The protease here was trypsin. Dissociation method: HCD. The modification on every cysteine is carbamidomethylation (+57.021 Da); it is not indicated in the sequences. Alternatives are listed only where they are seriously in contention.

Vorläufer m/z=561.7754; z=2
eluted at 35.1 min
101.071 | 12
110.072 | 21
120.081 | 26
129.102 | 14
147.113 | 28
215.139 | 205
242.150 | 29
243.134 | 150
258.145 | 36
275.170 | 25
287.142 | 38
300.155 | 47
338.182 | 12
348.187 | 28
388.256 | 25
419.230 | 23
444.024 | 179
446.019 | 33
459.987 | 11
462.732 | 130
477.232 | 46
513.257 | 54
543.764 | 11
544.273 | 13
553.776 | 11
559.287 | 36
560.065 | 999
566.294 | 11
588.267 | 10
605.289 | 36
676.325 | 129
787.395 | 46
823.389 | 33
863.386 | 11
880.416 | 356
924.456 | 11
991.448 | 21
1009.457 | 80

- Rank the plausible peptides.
  #1 LEGFAQENSK	99%

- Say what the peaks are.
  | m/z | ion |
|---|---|
| 147.113 | y1+ |
| 348.187 | y3+ |
| 477.232 | y4+ |
| 605.289 | y5+ |
| 676.325 | y6+ |
| 823.389 | y7+ |
| 880.416 | y8+ |
| 1009.457 | y9+ |
| 243.134 | b2+ |
| 300.155 | b3+ |
| 129.102 | y1-H2O+ |
| 588.267 | y5-NH3+ |
| 863.386 | y8-NH3+ |
| 991.448 | y9-H2O+ |
| 215.139 | a2+ |
| 101.071 | immonium Q |
| 120.081 | immonium F |

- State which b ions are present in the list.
  b2 and b3.

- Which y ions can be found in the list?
  y1, y3, y4, y5, y6, y7, y8 and y9.

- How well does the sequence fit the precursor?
  Using the theoretical m/z of 561.7749, one obtains an error of +0.8 ppm.

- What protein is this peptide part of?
  Metabotropic glutamate receptor 5 (Grm5, P31424), residues 366 to 375.